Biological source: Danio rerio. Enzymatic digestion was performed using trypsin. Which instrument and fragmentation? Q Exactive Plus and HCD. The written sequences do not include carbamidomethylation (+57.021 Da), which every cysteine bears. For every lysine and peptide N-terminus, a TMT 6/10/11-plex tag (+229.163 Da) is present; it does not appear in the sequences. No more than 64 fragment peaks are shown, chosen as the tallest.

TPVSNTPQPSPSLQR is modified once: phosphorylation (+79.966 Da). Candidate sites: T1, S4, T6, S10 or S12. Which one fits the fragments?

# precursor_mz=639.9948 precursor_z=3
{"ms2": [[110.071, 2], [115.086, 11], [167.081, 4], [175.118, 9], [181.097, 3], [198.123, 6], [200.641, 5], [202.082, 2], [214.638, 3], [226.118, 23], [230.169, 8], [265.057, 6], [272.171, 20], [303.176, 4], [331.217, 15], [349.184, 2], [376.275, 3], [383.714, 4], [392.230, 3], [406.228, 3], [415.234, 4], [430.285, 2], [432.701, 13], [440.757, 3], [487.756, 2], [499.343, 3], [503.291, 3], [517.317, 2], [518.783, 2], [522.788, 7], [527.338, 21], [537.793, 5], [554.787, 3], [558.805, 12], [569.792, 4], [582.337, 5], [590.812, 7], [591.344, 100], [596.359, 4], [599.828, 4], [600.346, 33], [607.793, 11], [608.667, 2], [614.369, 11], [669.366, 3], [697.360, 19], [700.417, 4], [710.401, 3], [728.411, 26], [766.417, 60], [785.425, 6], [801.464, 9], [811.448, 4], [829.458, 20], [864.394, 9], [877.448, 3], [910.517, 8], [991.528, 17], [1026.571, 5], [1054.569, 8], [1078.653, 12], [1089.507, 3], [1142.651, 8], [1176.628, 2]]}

When tested against y4 at 503.291 and y5 at 600.346, the placement at S10 holds and the placement at S12 does not. The modification must be on S10, not on T6, to fit y7^2+ at 432.701, b6 at 829.458 and y7 at 864.394. The signal assigned to y7^2+ at 432.701, b5 at 728.411 and b6 at 829.458 is compatible with S10 and not with S4. The modification sits at S10, so the peptide is TPVSNTPQPS(+79.97)PSLQR.

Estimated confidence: 0.99
Peak labels: 175.118 is y1, 198.123 is PQ-CO internal, 202.082 is SN internal, 226.118 is PQ internal, 230.169 is intact tag, 265.057 is PS(+79.97) internal, 303.176 is y2, 331.217 is b1, 383.714 is y7-H3PO4^2+, 432.701 is y7^2+, 499.343 is a3, 503.291 is y4, 527.338 is b3, 582.337 is y5-H2O, 596.359 is b4-H2O, 600.346 is y5, 614.369 is b4, 669.366 is y6-H3PO4, 700.417 is a5, 710.401 is b5-H2O, 728.411 is b5, 766.417 is y7-H3PO4, 801.464 is a6, 811.448 is b6-H2O, 829.458 is b6, 864.394 is y7, 991.528 is y9-H3PO4, 1026.571 is a8, 1054.569 is b8, 1089.507 is y9